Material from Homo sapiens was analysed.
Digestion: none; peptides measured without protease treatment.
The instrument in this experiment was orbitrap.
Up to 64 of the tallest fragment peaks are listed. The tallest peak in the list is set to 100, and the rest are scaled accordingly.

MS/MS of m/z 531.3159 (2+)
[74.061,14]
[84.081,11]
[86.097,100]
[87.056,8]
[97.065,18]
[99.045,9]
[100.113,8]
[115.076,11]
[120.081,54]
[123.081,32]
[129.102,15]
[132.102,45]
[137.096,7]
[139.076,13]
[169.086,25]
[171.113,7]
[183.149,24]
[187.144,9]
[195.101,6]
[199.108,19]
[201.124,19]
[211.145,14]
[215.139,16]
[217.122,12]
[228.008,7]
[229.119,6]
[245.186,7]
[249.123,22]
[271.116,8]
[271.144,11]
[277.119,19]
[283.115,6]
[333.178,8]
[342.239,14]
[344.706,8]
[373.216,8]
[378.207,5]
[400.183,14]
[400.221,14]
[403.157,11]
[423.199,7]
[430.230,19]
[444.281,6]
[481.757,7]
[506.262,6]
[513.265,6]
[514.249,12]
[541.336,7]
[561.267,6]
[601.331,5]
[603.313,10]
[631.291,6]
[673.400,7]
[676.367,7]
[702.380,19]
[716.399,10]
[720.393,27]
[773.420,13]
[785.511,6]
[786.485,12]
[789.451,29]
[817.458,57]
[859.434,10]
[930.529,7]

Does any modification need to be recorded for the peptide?
No.

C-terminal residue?
The residue is leucine or isoleucine (L/I).

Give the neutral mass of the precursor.
1060.617 Da, from (m/z − 1.00728) × 2.

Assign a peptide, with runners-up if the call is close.
1. FEKTLTPII - near certain

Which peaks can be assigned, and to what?
132.102 -> y1+ | 245.186 -> y2+ | 342.239 -> y3+ | 785.511 -> y7+ | 277.119 -> b2+ | 506.262 -> b4+ | 720.393 -> b6+ | 930.529 -> b8+ | 601.331 -> b5-H2O+ | 702.380 -> b6-H2O+ | 400.221 -> b7-H2O++ | 249.123 -> a2+ | 171.113 -> int. TP-CO | 183.149 -> int. PI-CO | 187.144 -> int. TL-CO | 199.108 -> int. TP | 211.145 -> int. PI | 215.139 -> int. TL | 444.281 -> int. KTLT | 74.061 -> immonium T | 84.081 -> immonium K-NH3 | 86.097 -> immonium L/I | 120.081 -> immonium F

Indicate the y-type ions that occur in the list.
y1, y2, y3 and y7.

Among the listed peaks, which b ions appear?
b2, b4, b6 and b8.

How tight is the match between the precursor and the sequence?
The theoretical m/z is 531.3157, which gives an error of +0.4 ppm.

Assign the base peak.
The ion immonium L/I accounts for m/z 86.097: the immonium ion of leucine or isoleucine.